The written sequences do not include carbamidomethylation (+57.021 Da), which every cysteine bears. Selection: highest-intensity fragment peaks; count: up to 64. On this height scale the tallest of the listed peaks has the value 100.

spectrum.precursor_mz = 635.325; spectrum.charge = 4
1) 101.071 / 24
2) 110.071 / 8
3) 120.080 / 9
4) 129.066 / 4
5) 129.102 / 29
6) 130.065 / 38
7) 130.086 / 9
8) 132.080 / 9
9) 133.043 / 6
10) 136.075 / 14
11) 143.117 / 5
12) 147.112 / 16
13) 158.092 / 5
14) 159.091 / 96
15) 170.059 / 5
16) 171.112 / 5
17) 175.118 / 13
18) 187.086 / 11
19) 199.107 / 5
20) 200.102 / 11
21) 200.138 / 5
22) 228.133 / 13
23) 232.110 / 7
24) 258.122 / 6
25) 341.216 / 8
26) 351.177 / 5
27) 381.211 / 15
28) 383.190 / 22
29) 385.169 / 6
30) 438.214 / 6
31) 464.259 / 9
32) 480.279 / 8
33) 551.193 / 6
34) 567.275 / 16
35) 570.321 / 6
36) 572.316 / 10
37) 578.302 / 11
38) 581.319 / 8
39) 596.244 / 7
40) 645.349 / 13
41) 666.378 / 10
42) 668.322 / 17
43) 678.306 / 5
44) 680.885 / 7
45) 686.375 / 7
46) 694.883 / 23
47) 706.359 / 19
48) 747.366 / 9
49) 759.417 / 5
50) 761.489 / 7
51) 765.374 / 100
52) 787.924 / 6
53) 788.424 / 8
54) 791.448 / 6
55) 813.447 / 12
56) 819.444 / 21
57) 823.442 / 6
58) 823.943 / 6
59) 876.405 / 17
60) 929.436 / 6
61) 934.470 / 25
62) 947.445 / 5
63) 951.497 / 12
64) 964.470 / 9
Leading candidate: unknown
Neutral mass: 2537.271 Da

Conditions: Derived from Equus caballus. The sample: material: pregnant mare serum gonadotropin product; product: company A. Protein cleavage by trypsin. The mass spectrometer used for acquisition was Q Exactive.